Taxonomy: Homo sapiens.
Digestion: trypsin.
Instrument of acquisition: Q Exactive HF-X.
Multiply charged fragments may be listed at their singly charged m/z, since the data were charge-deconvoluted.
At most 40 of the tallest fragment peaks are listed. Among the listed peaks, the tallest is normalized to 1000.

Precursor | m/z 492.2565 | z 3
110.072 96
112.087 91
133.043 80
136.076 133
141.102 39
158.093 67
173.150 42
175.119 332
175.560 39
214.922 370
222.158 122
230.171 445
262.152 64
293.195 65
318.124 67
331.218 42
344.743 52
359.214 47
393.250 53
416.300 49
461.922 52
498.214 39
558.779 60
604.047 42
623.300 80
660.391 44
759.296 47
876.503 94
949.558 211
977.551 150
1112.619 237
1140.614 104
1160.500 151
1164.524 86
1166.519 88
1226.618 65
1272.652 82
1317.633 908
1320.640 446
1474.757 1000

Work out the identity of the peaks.
1474.757 -> prec; 230.171 -> intact tag; 175.119 -> y1; 1112.619 -> a5; 949.558 -> a4; 977.551 -> b4; 136.076 -> imm. Y; 1140.614 -> b5; 876.503 -> b3; 112.087 -> imm. R-NH3; 133.043 -> imm. C(cam); 158.093 -> y1-NH3; 318.124 -> y2-NH3; 558.779 -> y6^2; 759.296 -> y5; 359.214 -> b1; 331.218 -> a1; 498.214 -> y3

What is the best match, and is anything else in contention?
(+229.16)-EK(+229.16)C(+57.02)TYC(+57.02)R, 99%

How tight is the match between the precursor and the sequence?
The theoretical m/z is 492.2564, which gives an error of +0.2 ppm.

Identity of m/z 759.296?
Peak at m/z 759.296, assigned y5: the last 5 residues (CTYCR), charge 1+.

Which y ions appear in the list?
y1, y3, y5 and y6.